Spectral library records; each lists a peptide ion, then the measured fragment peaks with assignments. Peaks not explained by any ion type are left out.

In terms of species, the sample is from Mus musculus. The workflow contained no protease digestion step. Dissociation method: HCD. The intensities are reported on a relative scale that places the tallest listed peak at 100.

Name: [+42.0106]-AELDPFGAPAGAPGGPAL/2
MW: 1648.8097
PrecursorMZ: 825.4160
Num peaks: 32
102.0556 7 immonium E
114.0555 22 b1
120.0813 13 immonium F
141.1025 6 AP-CO internal
155.0818 7 PG internal
169.0975 13 AP internal
201.1238 4 LD-CO internal
212.1034 7 PGG internal
217.1340 13 PF-CO internal
226.1190 12 GAP internal
229.1187 5 LD internal
243.0981 46 b2
245.1288 9 PF internal
283.1406 6 GAPG internal
297.1563 7 GAPA internal
300.1923 24 y3
302.1504 33 PFG internal
328.1872 10 a3
340.1509 20 ELD-H2O internal
356.1821 15 b3
357.2139 9 y4
358.1614 19 ELD internal
373.1877 26 PFGA internal
380.1935 20 PGGPA internal
417.1775 4 DPFG internal
471.2095 11 b4
511.2886 100 y6
568.2623 5 b5
582.3259 5 y7
772.3527 7 b7
807.4374 24 y10
1179.6184 8 y14
Confidence in the match: 99%

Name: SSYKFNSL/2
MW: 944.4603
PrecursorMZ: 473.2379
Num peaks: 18
120.0811 27 immonium F
132.1021 61 y1
136.0759 73 immonium Y
147.0766 100 a2
175.0715 63 b2
201.1236 45 y2-H2O
219.1341 36 y2
320.1242 10 b3-H2O
349.1507 6 FNS internal
439.2343 9 YKF internal
591.3138 11 y5-NH3
595.2878 10 b5-H2O
608.3406 16 y5
613.2985 7 b5
727.3414 11 b6
754.3758 15 y6-NH3
771.4040 22 y6
814.3733 7 b7
Confidence in the match: 99%

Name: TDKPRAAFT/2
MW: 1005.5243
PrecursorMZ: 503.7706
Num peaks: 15
102.0557 8 y1-H2O
120.0661 33 y1
120.0814 30 immonium F
189.0875 18 a2
199.0719 7 b2-H2O
217.0825 21 b2
267.1345 12 y2
395.7332 33 y7++
444.2413 16 b8++
453.2477 10 y8++
543.3051 7 PRAAF internal
662.3638 100 y6
740.4067 12 b7
790.4585 17 y7
887.4753 13 b8
Confidence in the match: 99%

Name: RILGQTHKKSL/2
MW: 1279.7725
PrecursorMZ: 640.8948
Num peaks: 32
110.0718 13 immonium H
198.1240 2 KS-H2O internal
216.1345 4 KS internal
219.1342 2 y2
239.1140 2 TH internal
257.1974 12 KK internal
266.1614 5 HK internal
270.1927 2 b2
329.2185 3 y3-H2O
347.2292 35 y3
383.2767 2 b3
394.7305 2 b7-H2O++
403.7357 7 b7++
440.2981 2 b4
458.7775 2 b8-H2O++
459.2692 5 b8-NH3++
467.7834 100 b8++
475.3243 14 y4
522.8254 13 b9-H2O++
531.8309 77 b9++
566.3414 4 b10-H2O++
568.3572 6 b5
575.3466 24 b10++
612.3833 3 y5
631.8889 20 prec-H2O++
651.3937 3 b6-H2O
669.4047 11 b6
713.4302 2 y6
778.4686 7 a7
806.4636 27 b7
917.5314 3 b8-NH3
934.5588 38 b8
Confidence in the match: 99%